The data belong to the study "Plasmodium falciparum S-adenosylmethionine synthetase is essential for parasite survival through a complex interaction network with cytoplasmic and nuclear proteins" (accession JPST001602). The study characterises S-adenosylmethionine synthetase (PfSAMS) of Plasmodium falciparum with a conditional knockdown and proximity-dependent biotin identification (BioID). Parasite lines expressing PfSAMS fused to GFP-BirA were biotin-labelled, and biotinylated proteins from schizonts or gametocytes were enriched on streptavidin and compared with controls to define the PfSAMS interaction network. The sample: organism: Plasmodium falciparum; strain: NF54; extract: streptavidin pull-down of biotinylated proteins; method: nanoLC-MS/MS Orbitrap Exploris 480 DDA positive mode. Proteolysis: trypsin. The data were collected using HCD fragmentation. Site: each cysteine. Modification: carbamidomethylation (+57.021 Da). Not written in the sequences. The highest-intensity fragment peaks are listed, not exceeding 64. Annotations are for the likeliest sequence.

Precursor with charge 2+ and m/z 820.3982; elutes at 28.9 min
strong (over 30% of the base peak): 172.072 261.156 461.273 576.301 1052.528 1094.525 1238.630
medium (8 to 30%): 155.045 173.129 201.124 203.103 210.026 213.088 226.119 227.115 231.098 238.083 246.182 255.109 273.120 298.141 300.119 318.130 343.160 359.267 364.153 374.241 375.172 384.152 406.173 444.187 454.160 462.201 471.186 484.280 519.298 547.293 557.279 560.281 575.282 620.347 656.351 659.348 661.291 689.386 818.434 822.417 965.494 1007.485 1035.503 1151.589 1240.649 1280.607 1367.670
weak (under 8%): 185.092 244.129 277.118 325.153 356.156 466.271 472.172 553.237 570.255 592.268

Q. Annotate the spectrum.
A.
- 155.05: b2-NH3
- 172.07: b2
- 173.13: internal SI-CO
- 201.12: internal SI
- 203.10: internal TE-CO
- 213.09: internal TE-H2O
- 231.10: internal TE
- 244.13: y2-NH3
- 255.11: b3-H2O
- 261.16: y2
- 273.12: b3
- 277.12: internal FE
- 300.12: internal TES-H2O
- 318.13: internal TES
- 364.15: internal SFE
- 374.24: y3
- 384.15: b4-H2O
- 461.27: y4
- 471.19: b5-H2O
- 472.17: b5-NH3
- 570.26: b6-H2O
- 576.30: y5
- 689.39: y6
- 818.43: y7
- 965.49: y8
- 1035.50: y9-NH3
- 1052.53: y9
- 1151.59: y10
- 1238.63: y11
- 1367.67: y12

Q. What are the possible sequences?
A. {"GNTESVSFEIDSINK": "high"}

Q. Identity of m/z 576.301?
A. The peak at m/z 576.301 belongs to y5, i.e. the last 5 residues (DSINK), charge 1+.